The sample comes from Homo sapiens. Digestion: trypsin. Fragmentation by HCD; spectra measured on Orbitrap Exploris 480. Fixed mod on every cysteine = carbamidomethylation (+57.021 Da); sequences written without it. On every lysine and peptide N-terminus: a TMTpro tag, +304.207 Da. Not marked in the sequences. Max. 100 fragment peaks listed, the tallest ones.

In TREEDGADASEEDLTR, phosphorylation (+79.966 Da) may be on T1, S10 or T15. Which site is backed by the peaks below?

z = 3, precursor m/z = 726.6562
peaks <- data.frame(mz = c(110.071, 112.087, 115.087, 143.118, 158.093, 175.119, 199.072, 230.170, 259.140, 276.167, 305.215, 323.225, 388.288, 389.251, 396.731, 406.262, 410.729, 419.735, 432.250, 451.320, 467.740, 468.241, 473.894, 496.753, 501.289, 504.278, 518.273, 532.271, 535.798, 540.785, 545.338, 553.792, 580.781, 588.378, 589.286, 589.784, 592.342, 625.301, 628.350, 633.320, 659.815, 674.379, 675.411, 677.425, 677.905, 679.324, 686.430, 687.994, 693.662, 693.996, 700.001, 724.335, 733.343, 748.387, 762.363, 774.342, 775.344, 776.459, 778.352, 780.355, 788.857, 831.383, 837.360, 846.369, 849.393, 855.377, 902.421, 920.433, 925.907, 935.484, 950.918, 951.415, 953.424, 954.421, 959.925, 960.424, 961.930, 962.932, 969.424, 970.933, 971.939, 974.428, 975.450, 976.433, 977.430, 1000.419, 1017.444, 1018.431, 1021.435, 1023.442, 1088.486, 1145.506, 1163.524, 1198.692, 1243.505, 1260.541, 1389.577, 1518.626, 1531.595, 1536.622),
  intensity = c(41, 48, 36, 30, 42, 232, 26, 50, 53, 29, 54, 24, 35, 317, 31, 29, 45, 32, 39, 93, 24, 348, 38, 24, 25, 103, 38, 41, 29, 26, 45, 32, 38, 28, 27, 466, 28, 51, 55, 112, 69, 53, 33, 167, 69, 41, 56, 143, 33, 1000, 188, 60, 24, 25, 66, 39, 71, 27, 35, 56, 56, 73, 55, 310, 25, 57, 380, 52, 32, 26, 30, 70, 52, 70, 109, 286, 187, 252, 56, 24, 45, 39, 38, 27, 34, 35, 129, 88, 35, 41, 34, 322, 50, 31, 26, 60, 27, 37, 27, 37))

The observation of y3 at 389.251, y4 at 504.278 and y5 at 633.320 is consistent with S10 and inconsistent with T15. The assignment to S10 agrees with b4(2+) at 410.729, b5(2+) at 468.241 and b8(2+) at 589.784, while the assignment to T1 does not. Modification site S10, peptide TREEDGADAS(ph)EEDLTR.

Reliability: very high
Peak annotations: [(112.087, "Imm-R-17"), (158.093, "y1-17"), (175.119, "y1"), (259.140, "y2-17"), (276.167, "y2"), (305.215, "cleaved tag"), (389.251, "y3"), (406.262, "b1"), (410.729, "b4(2+)"), (468.241, "b5(2+)"), (496.753, "b6(2+)"), (504.278, "y4"), (532.271, "b7(2+)"), (545.338, "b2-17"), (580.781, "b8-18(2+)"), (589.784, "b8(2+)"), (625.301, "b9(2+)"), (633.320, "y5"), (659.815, "b10-98(2+)"), (674.379, "b3-17"), (693.996, "prec-98(3+)"), (724.335, "b11-98(2+)"), (762.363, "y6"), (788.857, "b12-98(2+)"), (831.383, "y7-98"), (846.369, "b13-98(2+)"), (902.421, "y8-98"), (1017.444, "y9-98"), (1088.486, "y10-98"), (1145.506, "y11-98"), (1260.541, "y12-98"), (1389.577, "y13-98"), (1518.626, "y14-98")]